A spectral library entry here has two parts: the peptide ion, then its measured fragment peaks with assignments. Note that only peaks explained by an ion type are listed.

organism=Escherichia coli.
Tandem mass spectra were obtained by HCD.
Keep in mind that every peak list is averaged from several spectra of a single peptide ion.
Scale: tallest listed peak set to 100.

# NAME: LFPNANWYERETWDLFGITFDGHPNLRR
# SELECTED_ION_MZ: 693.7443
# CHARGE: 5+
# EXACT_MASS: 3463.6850
(249.125 3.2)(internal TF) (261.161 20.1)(b2) (283.142 9.9)(internal PNA) (302.116 3.2)(internal WD) (328.206 4.8)(y5^2+)
(397.185 6.5)(internal PNAN) (404.882 4.4)(y10^3+) (425.246 83.9)(y7^2+) (482.760 16.6)(y8^2+) (556.295 33.7)(y9^2+)
(598.307 7.0)(y10-NH3^2+) (606.819 88.2)(y10^2+) (638.378 9.3)(y5-NH3) (655.407 7.8)(y5) (663.361 19.1)(y11^2+)
(682.868 5.5)(y12-H2O^2+) (683.364 9.7)(y12-NH3^2+) (691.872 100.0)(y12^2+) (756.898 4.7)(y13-NH3^2+) (765.409 43.5)(y13^2+)
(820.416 4.2)(y20^3+) (821.951 11.5)(y14^2+) (849.487 4.4)(y7) (874.773 7.2)(y21^3+) (911.919 7.0)(b14^2+)
(936.802 6.0)(y22^3+) (972.506 3.4)(y16^2+) (974.812 6.3)(y23^3+) (998.493 12.3)(y24^3+) (1036.509 13.5)(y25^3+)
Probability: 99%

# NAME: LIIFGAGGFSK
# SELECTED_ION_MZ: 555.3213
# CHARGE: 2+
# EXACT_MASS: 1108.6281
(120.081 56.4)(imm(F)) (129.103 12.4)(y1-H2O) (130.087 5.8)(y1-NH3) (147.113 10.1)(y1) (199.181 100.0)(a2)
(216.135 3.9)(y2-H2O) (227.176 62.5)(b2) (233.165 16.4)(internal IF-CO) (234.145 10.9)(y2) (243.109 3.0)(internal GAGG)
(261.160 6.7)(internal IF) (318.181 4.7)(internal IFG) (340.259 5.3)(b3) (381.214 7.2)(y3) (438.236 6.2)(y4)
(495.258 13.9)(y5) (566.294 8.6)(y6) (605.306 3.5)(y7-H2O) (623.316 46.8)(y7) (752.369 4.8)(y8-H2O)
(770.385 46.3)(y8) (883.469 40.2)(y9)
Probability: 99%

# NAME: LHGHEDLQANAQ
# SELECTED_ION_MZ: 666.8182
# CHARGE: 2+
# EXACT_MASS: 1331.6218
(101.071 33.8)(imm(Q)) (110.072 7.0)(imm(H)) (130.050 36.1)(y1-NH3) (147.076 100.0)(y1) (200.103 7.5)(y2-H2O)
(201.087 8.7)(y2-NH3) (218.113 58.6)(y2) (251.150 26.3)(b2) (386.167 7.9)(y4-NH3) (401.696 14.5)(b7^2+)
(445.229 6.6)(b4) (465.724 71.3)(b8^2+) (492.733 7.3)(b9-NH3^2+) (501.242 58.4)(b9^2+) (501.738 8.6)(b9^2+ isotope)
(549.750 22.8)(b10-NH3^2+) (558.264 32.2)(b10^2+) (558.759 8.2)(b10^2+ isotope) (574.271 16.5)(b5) (585.267 16.8)(b11-NH3^2+)
(593.782 26.8)(b11^2+) (658.309 8.3)(precursor-NH3^2+) (689.297 17.1)(b6) (774.384 13.8)(a7) (802.383 46.2)(b7)
(902.436 8.3)(a8) (930.444 38.5)(b8) (1001.479 34.7)(b9) (1115.526 34.6)(b10) (1186.550 19.3)(b11)
Probability: 99%